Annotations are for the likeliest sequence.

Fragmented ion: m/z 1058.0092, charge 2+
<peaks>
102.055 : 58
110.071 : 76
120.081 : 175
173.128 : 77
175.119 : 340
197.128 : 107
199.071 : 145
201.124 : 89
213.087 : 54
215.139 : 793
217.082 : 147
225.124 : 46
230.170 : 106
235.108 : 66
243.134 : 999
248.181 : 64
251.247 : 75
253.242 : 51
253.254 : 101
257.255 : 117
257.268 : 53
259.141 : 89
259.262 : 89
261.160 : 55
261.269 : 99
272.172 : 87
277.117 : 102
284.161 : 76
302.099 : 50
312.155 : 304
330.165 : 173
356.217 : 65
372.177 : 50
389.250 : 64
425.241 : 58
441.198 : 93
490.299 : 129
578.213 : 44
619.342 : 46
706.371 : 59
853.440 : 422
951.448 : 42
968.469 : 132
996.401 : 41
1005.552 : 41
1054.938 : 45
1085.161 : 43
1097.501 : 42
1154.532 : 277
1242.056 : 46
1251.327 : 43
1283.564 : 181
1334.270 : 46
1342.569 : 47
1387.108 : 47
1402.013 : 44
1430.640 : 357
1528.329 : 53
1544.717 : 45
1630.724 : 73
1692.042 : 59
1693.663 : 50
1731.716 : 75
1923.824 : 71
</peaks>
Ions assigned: y1 at 175.119, y3 at 389.250, y4 at 490.299, y5 at 619.342, y6 at 706.371, y7 at 853.440, y8 at 968.469, y9 at 1097.501, y10 at 1154.532, y11 at 1283.564, y12 at 1430.640, b2 at 243.134, b3 at 356.217, y2-17 at 259.141, y8-17 at 951.448, b2-18 at 225.124, a2 at 215.139, SL-28 internal at 173.128, ES-18 internal at 199.071, SL internal at 201.124, ES internal at 217.082, FS internal at 235.108, LF internal at 261.160, FE internal at 277.117, GED internal at 302.099, IES-18 internal at 312.155, IES internal at 330.165, EIE internal at 372.177, E immonium at 102.055, F immonium at 120.081
Match: IEIESLFEGEDFSETLTR (prob. 99%)
PTMs: none | Molecular formula: C93H143N21O35 | Matched intensity: 71% | Observed mass: 2114.004 Da

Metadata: Sampled organism(s): Mytilus galloprovincialis. Experimental condition: material: oocytes; multiplexed conditions: seawater control, DMSO 1.5 M, ethylene glycol 1.5 M, each cryoprotectant with flash freezing or monitored slow freezing; fraction: 8. Protease: trypsin. Analysis was carried out on LTQ Orbitrap Elite.